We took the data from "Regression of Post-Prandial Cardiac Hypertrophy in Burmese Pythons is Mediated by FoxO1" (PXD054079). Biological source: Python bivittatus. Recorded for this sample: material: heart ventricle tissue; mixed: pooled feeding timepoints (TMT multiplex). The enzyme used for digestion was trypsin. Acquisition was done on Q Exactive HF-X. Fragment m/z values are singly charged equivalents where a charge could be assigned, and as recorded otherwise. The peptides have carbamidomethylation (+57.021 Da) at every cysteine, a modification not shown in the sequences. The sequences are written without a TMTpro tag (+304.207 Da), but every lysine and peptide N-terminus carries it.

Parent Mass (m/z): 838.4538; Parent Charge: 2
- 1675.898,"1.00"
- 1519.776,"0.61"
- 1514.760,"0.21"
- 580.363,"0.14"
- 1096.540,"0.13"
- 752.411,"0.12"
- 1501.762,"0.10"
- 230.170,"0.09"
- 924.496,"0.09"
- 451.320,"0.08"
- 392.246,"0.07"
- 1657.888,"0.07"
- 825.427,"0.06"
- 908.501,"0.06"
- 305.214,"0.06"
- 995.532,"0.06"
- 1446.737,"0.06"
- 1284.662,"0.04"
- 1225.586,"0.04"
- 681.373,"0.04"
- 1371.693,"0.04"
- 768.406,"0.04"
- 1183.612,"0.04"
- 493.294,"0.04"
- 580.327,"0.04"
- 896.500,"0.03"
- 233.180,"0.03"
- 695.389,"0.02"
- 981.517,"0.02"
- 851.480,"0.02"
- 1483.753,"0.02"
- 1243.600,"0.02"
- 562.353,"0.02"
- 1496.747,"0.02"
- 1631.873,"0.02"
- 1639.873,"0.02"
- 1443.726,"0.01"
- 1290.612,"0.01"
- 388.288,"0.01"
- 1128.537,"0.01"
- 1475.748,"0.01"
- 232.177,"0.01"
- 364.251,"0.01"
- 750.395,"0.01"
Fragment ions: 1675.898 (prec) | 580.363 (y2) | 1096.540 (b9) | 752.411 (y4) | 924.496 (b7) | 451.320 (y1) | 392.246 (b1) | 825.427 (b6) | 908.501 (y6) | 305.214 (intact tag) | 995.532 (y7) | 1284.662 (y10) | 1225.586 (b10) | 681.373 (b4) | 768.406 (b5) | 1183.612 (y9) | 493.294 (b2) | 580.327 (b3) | 896.500 (a7) | 695.389 (y3) | 981.517 (b8) | 851.480 (y5) | 562.353 (y2-H2O) | 364.251 (a1) | 750.395 (b5-H2O)
Call: STSTSGVGDEK (99%)
PTMs: only the fixed ones
Precursor error: +0.5 ppm
Bond coverage: 10 of 10
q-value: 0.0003
Organism: Python bivittatus
Precursor neutral mass: 1674.893 Da